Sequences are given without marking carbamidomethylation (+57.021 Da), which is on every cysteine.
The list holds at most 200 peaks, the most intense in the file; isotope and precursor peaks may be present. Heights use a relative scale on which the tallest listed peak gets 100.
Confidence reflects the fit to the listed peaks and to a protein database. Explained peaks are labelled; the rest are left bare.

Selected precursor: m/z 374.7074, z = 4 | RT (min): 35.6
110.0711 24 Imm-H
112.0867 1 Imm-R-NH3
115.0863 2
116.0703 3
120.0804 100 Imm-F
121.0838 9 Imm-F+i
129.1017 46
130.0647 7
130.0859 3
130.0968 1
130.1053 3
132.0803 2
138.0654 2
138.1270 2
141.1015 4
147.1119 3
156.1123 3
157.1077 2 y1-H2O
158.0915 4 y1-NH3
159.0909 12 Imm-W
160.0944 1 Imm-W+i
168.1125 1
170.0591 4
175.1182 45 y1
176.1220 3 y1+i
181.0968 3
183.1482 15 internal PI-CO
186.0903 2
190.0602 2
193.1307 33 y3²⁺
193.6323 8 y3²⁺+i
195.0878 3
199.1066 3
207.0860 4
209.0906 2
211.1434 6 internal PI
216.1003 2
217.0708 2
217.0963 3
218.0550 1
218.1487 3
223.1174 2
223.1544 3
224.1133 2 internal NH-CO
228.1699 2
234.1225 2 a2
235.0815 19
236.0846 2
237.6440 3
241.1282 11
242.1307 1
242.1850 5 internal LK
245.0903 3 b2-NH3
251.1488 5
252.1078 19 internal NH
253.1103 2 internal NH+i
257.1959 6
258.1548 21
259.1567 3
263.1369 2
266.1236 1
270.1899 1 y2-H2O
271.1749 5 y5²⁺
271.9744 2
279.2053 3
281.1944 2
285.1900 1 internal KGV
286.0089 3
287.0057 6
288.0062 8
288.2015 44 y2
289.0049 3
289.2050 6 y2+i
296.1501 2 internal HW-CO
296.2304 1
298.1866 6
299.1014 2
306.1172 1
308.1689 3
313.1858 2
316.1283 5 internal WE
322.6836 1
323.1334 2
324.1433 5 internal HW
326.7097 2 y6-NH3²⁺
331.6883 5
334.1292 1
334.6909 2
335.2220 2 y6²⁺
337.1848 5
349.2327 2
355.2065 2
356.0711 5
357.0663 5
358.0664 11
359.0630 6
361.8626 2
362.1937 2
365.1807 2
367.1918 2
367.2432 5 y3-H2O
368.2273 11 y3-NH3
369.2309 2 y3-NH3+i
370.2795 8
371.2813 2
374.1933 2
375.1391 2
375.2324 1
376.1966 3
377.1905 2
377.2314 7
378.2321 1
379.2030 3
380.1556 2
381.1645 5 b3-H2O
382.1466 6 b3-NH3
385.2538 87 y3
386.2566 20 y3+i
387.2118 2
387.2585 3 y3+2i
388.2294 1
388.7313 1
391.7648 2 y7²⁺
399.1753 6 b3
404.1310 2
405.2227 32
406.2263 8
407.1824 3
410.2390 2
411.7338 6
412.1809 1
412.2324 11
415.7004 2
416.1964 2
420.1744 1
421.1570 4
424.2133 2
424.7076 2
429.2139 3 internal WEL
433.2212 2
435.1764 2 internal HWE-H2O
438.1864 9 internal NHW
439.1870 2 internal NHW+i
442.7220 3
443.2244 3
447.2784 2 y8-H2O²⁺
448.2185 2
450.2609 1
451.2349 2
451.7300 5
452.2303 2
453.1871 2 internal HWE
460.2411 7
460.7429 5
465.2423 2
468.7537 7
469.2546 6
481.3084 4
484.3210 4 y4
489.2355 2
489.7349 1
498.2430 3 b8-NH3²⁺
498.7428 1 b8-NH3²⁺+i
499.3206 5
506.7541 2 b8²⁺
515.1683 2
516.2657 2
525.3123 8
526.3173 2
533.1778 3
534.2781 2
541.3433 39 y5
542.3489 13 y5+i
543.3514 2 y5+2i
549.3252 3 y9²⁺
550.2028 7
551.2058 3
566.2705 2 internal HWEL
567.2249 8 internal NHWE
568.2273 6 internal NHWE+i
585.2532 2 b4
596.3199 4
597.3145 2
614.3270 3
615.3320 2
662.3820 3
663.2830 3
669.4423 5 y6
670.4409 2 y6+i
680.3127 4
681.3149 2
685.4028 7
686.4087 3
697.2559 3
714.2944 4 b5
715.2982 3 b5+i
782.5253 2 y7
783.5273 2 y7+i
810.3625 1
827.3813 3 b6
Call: FNHWELKGVPIR 0.99
Formula: C71H106N20O16
Error: -6.1 ppm
Matched intensity: 55%
Neutral mass: 1494.800 Da
Order not shown by the fragments: F1-H3

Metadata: organism=Homo sapiens. Protein digestion was performed with trypsin. Tandem mass spectra were obtained by HCD.